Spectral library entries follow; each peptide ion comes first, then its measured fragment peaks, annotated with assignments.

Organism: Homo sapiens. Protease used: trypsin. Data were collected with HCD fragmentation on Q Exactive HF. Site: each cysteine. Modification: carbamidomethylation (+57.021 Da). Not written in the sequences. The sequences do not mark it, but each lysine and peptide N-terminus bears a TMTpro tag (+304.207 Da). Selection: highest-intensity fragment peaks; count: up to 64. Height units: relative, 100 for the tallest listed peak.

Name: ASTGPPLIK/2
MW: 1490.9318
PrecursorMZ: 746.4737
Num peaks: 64
147.974 3
173.150 3
179.170 9
230.171 20
233.181 34
305.215 25 intact tag
308.198 4 PPL internal
348.257 16 a1+
365.218 3 GPPL internal
376.252 48 b1+
388.289 6
408.234 3
421.281 6 PPLI internal
435.288 3 a2+
436.300 6 y5++
450.314 4
451.320 83 y1+
452.284 3
463.284 25 b2+
478.303 3
520.306 3
536.336 8 a3+
546.321 7 b3-H2O+
551.353 3
564.333 25 b3+
564.406 29 y2+
577.325 3
603.342 7 b4-H2O+
621.354 50 b4+
677.489 6 y3+
700.397 4 b5-H2O+
710.459 7
711.457 11
714.934 3
717.479 5
718.410 6 b5+
737.472 6 precursor-H2O++
767.483 4
768.480 4
774.546 18 y4+
871.595 49 y5+
880.494 3
881.494 6
900.550 11 a7+
928.543 26 b7+
928.623 21 y6+
929.530 10
955.564 3
956.560 3
1013.639 4 a8+
1029.666 11 y7+
1041.631 25 b8+
1116.698 15 y8+
1187.737 7
1259.772 8
1262.792 4
1301.781 3
1312.803 4
1313.793 8
1319.811 3
1330.808 49
1331.806 100
1336.835 11
1337.826 41
Probability: 99%

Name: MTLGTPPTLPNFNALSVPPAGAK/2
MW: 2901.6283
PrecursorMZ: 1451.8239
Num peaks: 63
212.103 1 PN internal
215.669 1
215.682 1
230.171 2
233.181 2
278.150 1 TPP-H2O internal
296.161 2 TPP internal
305.215 3 intact tag
359.173 2 PNF internal
365.218 1 VPPA internal
381.251 2
388.289 2
394.209 2 PPAGA internal
408.260 2 a1+
409.245 3 PPTL internal
412.219 1
436.255 7 b1+
451.320 12 y1+
473.215 2 PNFN internal
519.293 1 b2-H2O+
522.358 4 y2+
527.225 1
537.303 8 b2+
540.316 1
544.251 3 PNFNA internal
579.379 10 y3+
620.340 1 PPTLPN internal
622.390 2 a3+
632.379 2 b3-H2O+
640.310 1
650.381 7 b3+
657.337 3 PNFNAL internal
683.388 1
684.385 2
689.405 1 b4-H2O+
707.409 11 b4+
712.341 1
747.470 12 y5+
764.424 5
780.462 7 a5+
790.448 5 b5-H2O+
808.457 33 b5+
825.428 1
826.512 2
843.519 5
844.522 100 y6+
887.501 2 b6-H2O+
943.593 4 y7+
952.491 1
1030.623 3 y8+
1048.593 2
1065.574 1
1085.600 2 b8-H2O+
1103.609 4 b8+
1134.594 2
1143.704 2 y9+
1152.600 1
1188.691 1 a9+
1198.691 3 b9-H2O+
1216.695 4 b9+
1233.660 2
1251.673 1
1252.682 1
Probability: 99%